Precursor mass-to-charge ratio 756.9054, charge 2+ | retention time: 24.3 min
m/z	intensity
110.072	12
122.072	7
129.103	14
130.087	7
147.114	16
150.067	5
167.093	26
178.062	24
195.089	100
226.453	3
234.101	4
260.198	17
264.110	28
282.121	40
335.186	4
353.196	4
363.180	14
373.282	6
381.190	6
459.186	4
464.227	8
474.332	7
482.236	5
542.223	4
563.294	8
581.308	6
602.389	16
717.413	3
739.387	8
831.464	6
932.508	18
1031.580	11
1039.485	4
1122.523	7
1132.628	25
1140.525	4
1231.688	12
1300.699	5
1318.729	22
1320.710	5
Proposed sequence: GHSVTVTNDGATILK
Match confidence: 99%
Competing matches: nothing close
Mods: none; Molecular formula: C64H109N19O23; Calculated monoisotopic mass: 1511.7944 Da; Mass error: +1.2 ppm; Share of listed intensity explained: 86%; Bond coverage: 12 of 14; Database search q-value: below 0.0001; Stretches of unproven order: G1-H2, G10-A11
Assigned peaks:
- immonium H, 110.072
- y1-H2O, 129.103
- y1-NH3, 130.087
- y1, 147.114
- a2, 167.093
- b2, 195.089
- y2, 260.198
- b3-H2O, 264.110
- b3, 282.121
- a4, 353.196
- b4-H2O, 363.180
- y3, 373.282
- b4, 381.190
- b5-H2O, 464.227
- y4, 474.332
- b5, 482.236
- b6-H2O, 563.294
- b6, 581.308
- y6, 602.389
- y7, 717.413
- y8, 831.464
- y9, 932.508
- y10, 1031.580
- b11, 1039.485
- b12-H2O, 1122.523
- y11, 1132.628
- b12, 1140.525
- y12, 1231.688
- y13, 1318.729

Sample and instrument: The digestion used trypsin. Fragmentation was done with HCD.